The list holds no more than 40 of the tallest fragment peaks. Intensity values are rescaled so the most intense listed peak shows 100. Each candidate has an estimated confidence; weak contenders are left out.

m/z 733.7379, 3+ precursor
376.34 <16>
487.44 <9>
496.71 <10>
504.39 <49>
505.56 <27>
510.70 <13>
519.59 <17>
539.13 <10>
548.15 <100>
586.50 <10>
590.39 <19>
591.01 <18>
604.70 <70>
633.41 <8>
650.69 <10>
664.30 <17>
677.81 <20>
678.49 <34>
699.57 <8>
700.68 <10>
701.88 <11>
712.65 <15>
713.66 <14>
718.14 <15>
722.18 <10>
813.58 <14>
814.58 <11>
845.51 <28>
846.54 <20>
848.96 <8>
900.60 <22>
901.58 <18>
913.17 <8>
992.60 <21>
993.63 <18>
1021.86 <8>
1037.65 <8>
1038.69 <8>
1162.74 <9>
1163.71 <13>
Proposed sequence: (tmt)-GLWLNSHGLFDPEQK(tmt), probability 99%
Modified residues: a TMT 6/10/11-plex tag on the N-terminus and a TMT 6/10/11-plex tag on K15; Formula: C96[13C]8H157N23[15N]2O27; Explained intensity: 54%; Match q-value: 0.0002; Protein: DNA-directed DNA/RNA polymerase mu (POLM, Q9NP87); Residues: 453-467
Peak assignments:
376.34 <16> y1+
487.44 <9> ?
496.71 <10> ?
504.39 <49> y2+
505.56 <27> ?
510.70 <13> ?
519.59 <17> b7++
539.13 <10> ?
548.15 <100> b8++
586.50 <10> b3+
590.39 <19> ?
591.01 <18> ?
604.70 <70> b9++
633.41 <8> y3+
650.69 <10> y9++
664.30 <17> ?
677.81 <20> b10++
678.49 <34> ?
699.57 <8> b4+
700.68 <10> ?
701.88 <11> ?
712.65 <15> ?
713.66 <14> ?
718.14 <15> ?
722.18 <10> ?
813.58 <14> b5+
814.58 <11> ?
845.51 <28> y5+
846.54 <20> ?
848.96 <8> ?
900.60 <22> b6+ or y13++
901.58 <18> ?
913.17 <8> ?
992.60 <21> y6+
993.63 <18> ?
1021.86 <8> ?
1037.65 <8> b7+
1038.69 <8> ?
1162.74 <9> y8+
1163.71 <13> ?

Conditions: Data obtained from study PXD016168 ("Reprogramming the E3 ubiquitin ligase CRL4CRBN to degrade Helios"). Species sampled: Homo sapiens. The sample: run type: fraction series; strain: Jurkat; material: cells; health: T-cell acute lymphoblastic leukemia cell line; time: 4 hours; tmt channels: vehicle (DMSO) x3, ALV1 1 µM, ALV2 1 µM; fraction: 20. Digestion of the proteins employed trypsin. Spectra were acquired by CID fragmentation; the instrument was Orbitrap Fusion Lumos. Fragment tolerance: 0.5 m/z.